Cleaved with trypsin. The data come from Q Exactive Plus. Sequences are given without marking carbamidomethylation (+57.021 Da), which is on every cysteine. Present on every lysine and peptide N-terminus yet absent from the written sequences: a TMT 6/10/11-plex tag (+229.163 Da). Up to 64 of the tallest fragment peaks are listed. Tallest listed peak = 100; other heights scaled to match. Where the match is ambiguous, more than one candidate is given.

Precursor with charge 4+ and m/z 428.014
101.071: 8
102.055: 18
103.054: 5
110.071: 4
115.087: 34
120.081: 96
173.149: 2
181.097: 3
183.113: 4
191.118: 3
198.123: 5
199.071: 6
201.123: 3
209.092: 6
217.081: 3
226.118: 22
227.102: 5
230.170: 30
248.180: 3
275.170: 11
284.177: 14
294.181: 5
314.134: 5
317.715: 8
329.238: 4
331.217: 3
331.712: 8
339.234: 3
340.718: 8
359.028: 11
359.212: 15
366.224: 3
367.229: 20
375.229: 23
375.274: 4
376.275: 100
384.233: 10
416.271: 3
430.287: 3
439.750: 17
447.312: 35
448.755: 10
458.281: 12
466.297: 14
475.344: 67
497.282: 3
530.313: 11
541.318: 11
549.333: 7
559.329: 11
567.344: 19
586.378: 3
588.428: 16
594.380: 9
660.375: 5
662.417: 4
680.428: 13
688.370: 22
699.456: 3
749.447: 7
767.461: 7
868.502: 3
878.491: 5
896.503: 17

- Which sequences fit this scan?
  HVTLSEPQIVK [almost certain]

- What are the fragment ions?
  101.071 → imm Q
102.055 → imm E
110.071 → imm H
183.113 → int VT-H2O
198.123 → int PQ-CO
199.071 → int SE-H2O
201.123 → int VT
209.092 → int EP-H2O
217.081 → int SE
226.118 → int PQ
227.102 → int EP
230.170 → tag ion
275.170 → b3-H2O 2+
284.177 → b3 2+
314.134 → int SEP
331.712 → b4-H2O 2+
339.234 → a1
340.718 → b4 2+
367.229 → b1
375.229 → b5-H2O 2+
376.275 → y1
384.233 → b5 2+
439.750 → b6-H2O 2+
448.755 → b6 2+
466.297 → b2
475.344 → y2
497.282 → b7 2+
549.333 → b3-H2O
567.344 → b3
588.428 → y3
662.417 → b4-H2O
680.428 → b4
699.456 → y4-NH3
749.447 → b5-H2O
767.461 → b5
868.502 → a6
878.491 → b6-H2O
896.503 → b6

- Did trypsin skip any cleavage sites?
  Missed sites: 0.

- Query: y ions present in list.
  y1, y2 and y3.